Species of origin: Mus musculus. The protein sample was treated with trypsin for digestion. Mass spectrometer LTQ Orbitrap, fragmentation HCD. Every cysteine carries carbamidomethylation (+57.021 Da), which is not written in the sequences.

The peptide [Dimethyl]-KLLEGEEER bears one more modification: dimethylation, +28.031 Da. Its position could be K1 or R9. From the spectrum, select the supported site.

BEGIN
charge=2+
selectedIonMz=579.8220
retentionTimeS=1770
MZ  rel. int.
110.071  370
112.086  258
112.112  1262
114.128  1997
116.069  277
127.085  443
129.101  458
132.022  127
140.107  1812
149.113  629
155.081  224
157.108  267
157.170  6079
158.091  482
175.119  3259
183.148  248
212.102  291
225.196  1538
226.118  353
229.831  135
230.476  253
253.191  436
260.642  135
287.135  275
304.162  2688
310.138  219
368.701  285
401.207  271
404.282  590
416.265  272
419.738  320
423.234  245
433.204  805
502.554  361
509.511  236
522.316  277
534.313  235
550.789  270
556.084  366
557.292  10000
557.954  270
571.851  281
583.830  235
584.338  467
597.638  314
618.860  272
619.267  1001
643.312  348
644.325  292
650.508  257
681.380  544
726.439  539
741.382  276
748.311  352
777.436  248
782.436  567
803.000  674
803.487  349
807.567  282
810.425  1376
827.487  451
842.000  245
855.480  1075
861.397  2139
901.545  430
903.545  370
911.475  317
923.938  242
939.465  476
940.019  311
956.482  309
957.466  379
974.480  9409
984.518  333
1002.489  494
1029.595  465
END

The assignment to K1 agrees with y1 at 175.119, y2 at 304.162 and y8 at 974.480, while the assignment to R9 does not. K1 bears the modification, and the peptide is [Dimethyl]-K[Dimethyl]LLEGEEER.

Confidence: high, 90%
Fragment ions:
y1 +R	175.119
y2 +E	304.162
y3 +E	433.204
y5 +GE	619.267
y5^2	310.138
y6 +E	748.311
y7 +L	861.397
y8 +L	974.480
b6	726.439
b7 +E	855.480
b8 +E	984.518
y1-H2O	157.108
y1-NH3	158.091
y2-NH3	287.135
a1	157.170
a7	827.487
immonium R-NH3	112.086